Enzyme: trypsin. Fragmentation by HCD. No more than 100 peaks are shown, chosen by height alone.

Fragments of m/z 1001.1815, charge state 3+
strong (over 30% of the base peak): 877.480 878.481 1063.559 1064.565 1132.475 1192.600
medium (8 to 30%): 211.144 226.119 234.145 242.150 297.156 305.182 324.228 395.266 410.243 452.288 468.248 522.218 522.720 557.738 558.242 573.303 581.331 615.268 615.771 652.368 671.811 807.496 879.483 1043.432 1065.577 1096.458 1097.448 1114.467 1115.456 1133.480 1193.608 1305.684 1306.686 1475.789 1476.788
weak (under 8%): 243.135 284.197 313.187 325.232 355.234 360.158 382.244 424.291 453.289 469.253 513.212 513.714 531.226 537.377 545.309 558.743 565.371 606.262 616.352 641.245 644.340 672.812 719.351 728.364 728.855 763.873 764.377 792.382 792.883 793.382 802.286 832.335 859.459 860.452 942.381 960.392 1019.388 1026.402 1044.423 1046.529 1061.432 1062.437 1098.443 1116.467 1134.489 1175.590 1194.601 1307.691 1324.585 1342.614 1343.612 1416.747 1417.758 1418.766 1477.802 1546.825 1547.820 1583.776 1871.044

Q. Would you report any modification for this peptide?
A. No, there is none to report.

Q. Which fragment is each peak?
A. 234.145 (y2), 305.182 (y3), 468.248 (y4), 581.331 (y5), 652.368 (y6), 877.480 (y8), 1063.559 (y9), 1192.600 (y10), 1305.684 (y11), 1418.766 (y12), 1475.789 (y13), 1546.825 (y14), 313.187 (b3), 832.335 (b8), 960.392 (b9), 1061.432 (b10), 1132.475 (b11), 1342.614 (b13), 859.459 (y8-H2O), 860.452 (y8-NH3), 1046.529 (y9-NH3), 644.340 (y11-H2O++), 641.245 (b6-NH3), 942.381 (b9-H2O), 1043.432 (b10-H2O), 1114.467 (b11-H2O), 1115.456 (b11-NH3), 211.144 (PI internal), 226.119 (PQ internal), 242.150 (LAG internal), 243.135 (LE internal), 284.197 (GLL internal), 297.156 (PQA internal), 324.228 (PIL internal), 355.234 (ILAG internal), 395.266 (APIL internal), 410.243 (PQAL internal), 452.288 (PILAG internal), 565.371 (PILAGL internal), 573.303 (PQALY internal), 325.232 (PIL internal isotope), 453.289 (PILAG internal isotope), 469.253 (y4 isotope), 878.481 (y8 isotope), 879.483 (y8 2nd isotope), 1062.437 (b10 isotope), 1064.565 (y9 isotope), 1065.577 (y9 2nd isotope), 1116.467 (b11-NH3 isotope), 1133.480 (b11 isotope), 1134.489 (b11 2nd isotope), 1193.608 (y10 isotope), 1194.601 (y10 2nd isotope), 1306.686 (y11 isotope), 1307.691 (y11 2nd isotope), 1343.612 (b13 isotope), 1476.788 (y13 isotope), 1477.802 (y13 2nd isotope), 1547.820 (y14 isotope)

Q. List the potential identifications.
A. {"QAIDDDSSQTAPILAGLLEWPQALYASK": "99%"}

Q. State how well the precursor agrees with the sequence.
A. m/z (calc) = 1001.1766; error = +4.9 ppm.

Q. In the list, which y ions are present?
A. y2, y3, y4, y5, y6, y8, y9, y10, y11, y12, y13 and y14.

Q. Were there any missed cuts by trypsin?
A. No.